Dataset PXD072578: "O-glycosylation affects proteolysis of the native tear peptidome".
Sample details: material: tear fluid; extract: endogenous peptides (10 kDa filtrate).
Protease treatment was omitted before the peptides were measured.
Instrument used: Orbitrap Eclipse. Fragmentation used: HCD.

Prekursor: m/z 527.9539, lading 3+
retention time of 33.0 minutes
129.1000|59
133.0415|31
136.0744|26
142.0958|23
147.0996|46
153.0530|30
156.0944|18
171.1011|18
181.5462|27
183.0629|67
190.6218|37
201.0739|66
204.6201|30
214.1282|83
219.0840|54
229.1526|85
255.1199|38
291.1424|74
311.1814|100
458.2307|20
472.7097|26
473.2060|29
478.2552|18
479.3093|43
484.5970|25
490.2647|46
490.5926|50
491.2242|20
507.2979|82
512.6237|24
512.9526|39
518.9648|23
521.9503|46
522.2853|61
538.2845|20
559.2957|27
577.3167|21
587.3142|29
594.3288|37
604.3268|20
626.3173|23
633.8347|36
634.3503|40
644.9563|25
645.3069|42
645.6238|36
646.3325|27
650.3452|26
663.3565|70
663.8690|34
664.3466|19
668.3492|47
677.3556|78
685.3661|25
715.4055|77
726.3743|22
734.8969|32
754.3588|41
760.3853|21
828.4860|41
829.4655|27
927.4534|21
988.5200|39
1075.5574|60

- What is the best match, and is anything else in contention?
  #1 RGPPVSC[+57.0215]IKRDSPI | confident

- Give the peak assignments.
  m/z 133.0415: C(cam) immonium
m/z 156.0944: b3(2+)
m/z 204.6201: b4(2+)
m/z 214.1282: b2
m/z 229.1526: y2
m/z 311.1814: b3
m/z 479.3093: a5
m/z 490.2647: b5-NH3
m/z 507.2979: b5
m/z 521.9503: prec-H2O(3+)
m/z 522.2853: prec-NH3(3+)
m/z 538.2845: y9(2+)
m/z 577.3167: b6-NH3
m/z 587.3142: y5
m/z 594.3288: b6
m/z 633.8347: b11(2+)
m/z 668.3492: b12-H2O(2+)
m/z 677.3556: b12(2+)
m/z 685.3661: PVSC[+57.0215]IK internal
m/z 715.4055: y6
m/z 754.3588: b7
m/z 828.4860: y7
m/z 988.5200: y8
m/z 1075.5574: y9

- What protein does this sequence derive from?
  Lactotransferrin (LTF, P02788), residues 49 to 62.

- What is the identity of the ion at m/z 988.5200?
  You are looking at y8 at m/z 988.5200, which corresponds to the last 8 residues (CIKRDSPI), charge 1+.

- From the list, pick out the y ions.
  y2, y5, y6, y7, y8 and y9.

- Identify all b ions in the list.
  b2, b3, b4, b5, b6, b7, b11 and b12.